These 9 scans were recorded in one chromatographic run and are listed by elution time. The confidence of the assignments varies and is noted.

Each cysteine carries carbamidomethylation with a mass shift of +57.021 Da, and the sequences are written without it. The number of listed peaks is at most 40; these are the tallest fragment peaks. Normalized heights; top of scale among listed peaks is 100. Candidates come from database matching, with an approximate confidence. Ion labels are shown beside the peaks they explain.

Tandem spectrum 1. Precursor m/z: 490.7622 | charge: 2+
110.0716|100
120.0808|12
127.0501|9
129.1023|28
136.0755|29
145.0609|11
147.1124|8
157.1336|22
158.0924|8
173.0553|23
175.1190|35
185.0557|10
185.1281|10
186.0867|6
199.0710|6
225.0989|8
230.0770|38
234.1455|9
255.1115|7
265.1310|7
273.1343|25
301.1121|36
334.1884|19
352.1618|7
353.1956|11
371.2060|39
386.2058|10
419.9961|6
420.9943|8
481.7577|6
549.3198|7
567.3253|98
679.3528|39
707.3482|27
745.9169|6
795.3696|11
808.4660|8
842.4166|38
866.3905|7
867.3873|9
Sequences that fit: unidentified

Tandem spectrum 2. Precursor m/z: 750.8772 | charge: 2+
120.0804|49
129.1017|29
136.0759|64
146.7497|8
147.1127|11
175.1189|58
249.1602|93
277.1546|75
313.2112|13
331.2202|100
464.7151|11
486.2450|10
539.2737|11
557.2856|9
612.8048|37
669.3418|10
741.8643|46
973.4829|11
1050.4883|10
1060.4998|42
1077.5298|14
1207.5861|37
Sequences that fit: no confident match

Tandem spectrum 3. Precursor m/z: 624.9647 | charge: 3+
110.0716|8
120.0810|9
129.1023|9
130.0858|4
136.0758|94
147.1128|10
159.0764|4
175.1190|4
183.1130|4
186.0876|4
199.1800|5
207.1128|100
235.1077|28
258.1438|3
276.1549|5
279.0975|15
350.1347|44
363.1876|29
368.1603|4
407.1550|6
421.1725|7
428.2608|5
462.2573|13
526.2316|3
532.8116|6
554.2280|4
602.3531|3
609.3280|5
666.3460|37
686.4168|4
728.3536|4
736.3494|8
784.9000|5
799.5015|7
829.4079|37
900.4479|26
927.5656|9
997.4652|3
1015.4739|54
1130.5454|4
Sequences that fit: no reliable match

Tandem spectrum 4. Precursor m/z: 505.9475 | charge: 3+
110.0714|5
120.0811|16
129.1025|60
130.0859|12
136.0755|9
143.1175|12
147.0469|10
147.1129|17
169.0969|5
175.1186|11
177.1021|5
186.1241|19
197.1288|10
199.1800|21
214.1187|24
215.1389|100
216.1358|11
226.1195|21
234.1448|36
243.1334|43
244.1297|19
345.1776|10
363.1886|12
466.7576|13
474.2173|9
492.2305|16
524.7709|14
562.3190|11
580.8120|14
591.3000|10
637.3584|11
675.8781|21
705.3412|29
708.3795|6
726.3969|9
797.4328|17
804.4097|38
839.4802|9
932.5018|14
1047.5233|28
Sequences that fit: unidentified

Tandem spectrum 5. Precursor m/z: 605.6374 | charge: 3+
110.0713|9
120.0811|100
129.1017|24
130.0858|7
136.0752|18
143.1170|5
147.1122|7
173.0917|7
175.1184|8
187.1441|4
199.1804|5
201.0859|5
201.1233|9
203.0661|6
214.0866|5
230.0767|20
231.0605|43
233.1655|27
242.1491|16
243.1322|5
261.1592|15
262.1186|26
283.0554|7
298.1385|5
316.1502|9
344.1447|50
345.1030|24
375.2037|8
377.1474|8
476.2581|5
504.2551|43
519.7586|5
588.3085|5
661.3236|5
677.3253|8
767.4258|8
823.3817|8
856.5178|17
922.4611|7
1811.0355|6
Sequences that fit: none found

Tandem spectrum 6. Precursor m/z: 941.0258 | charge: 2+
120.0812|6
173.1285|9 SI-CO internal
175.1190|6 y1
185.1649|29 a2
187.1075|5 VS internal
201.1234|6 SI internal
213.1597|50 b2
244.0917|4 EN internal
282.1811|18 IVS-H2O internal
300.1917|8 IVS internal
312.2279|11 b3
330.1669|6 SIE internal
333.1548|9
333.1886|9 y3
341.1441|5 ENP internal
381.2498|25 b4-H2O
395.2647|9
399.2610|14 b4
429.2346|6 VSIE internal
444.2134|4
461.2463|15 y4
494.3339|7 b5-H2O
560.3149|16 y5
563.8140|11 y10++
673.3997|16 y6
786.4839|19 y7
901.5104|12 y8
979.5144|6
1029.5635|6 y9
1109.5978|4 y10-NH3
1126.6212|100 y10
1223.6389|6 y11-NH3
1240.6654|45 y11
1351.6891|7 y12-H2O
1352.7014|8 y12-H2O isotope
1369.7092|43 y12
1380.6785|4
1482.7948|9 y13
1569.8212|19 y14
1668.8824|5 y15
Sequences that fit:
  VIVSIENPQDIIVQSAR	probable
Matched intensity: 94%

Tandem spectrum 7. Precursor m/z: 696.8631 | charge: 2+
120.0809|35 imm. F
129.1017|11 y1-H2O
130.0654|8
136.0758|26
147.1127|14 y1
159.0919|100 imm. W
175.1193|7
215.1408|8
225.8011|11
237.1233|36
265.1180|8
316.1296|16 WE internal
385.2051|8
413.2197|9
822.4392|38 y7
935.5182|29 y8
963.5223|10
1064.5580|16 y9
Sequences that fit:
  AAWEIFNSLDVK	probable
Matched intensity: 66%; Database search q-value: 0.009

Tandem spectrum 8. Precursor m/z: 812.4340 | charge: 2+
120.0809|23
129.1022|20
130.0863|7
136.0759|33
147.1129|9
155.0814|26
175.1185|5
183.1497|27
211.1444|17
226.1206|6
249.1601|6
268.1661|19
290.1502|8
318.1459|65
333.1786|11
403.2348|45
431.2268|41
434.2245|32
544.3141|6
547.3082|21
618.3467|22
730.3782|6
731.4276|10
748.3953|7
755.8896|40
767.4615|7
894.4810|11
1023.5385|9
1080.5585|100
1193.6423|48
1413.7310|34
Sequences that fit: not identified

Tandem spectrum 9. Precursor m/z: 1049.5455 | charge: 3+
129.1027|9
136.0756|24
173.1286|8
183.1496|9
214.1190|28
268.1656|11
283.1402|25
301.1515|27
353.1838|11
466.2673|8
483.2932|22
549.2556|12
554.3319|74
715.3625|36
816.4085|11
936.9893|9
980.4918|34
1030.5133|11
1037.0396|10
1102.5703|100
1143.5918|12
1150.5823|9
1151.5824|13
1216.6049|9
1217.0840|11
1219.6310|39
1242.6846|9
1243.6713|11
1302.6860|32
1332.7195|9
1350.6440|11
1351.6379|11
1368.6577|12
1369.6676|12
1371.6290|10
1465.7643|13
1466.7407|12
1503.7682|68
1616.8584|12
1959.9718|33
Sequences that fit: unidentified

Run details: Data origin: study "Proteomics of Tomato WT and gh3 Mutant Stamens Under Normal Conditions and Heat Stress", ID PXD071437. The sample material stems from Solanum lycopersicum. Sample conditions: strain: Micro-Tom; material: stamens from 10 mm floral buds. The digesting enzyme was trypsin. Spectrometer: Q Exactive.